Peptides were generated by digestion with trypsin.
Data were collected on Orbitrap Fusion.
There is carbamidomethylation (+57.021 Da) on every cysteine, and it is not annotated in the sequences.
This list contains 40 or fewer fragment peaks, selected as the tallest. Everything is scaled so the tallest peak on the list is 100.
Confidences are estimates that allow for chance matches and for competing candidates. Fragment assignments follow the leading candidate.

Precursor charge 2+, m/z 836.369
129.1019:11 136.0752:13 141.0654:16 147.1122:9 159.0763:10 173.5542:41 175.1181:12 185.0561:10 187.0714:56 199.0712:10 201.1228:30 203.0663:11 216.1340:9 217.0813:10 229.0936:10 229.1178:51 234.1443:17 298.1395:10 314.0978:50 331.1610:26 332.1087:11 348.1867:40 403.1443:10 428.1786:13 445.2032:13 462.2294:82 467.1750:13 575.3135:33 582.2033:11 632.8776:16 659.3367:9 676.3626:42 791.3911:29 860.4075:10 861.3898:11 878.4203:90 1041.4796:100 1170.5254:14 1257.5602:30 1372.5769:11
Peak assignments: y1 +K (147.1122) | y2 +S (234.1443) | y3 +N (348.1867) | y4 +N (462.2294) | y5 +L (575.3135) | y6 +T (676.3626) | y7 +D (791.3911) | y8 +S (878.4203) | y9 +Y (1041.4796) | y10 +E (1170.5254) | y11 +S (1257.5602) | y12 +D (1372.5769) | b2 +AD (187.0714) | y1-H2O (129.1019) | y2-H2O (216.1340) | y3-NH3 (331.1610) | y4-NH3 (445.2032) | y6-NH3 (659.3367) | y8-H2O (860.4075) | y8-NH3 (861.3898) | a2 (159.0763) | int DS-H2O (185.0561) | int SE-H2O (199.0712) | int DI-CO (201.1228) | int DS (203.0663) | int SE (217.0813) | int NN (229.0936) | int DI (229.1178) | int DSE-H2O (314.0978) | int DSE (332.1087) | int SEYS (467.1750) | immonium Y (136.0752)
ID: ADIDSEYSDTLNNSK - 99%
Mods: none | Chemical formula: C68H106N18O31 | Theoretical neutral mass: 1670.7271 Da | Matched intensity: 87% | Bond coverage: 13 of 14 | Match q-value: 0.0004 | Order taken from the database: A1-D2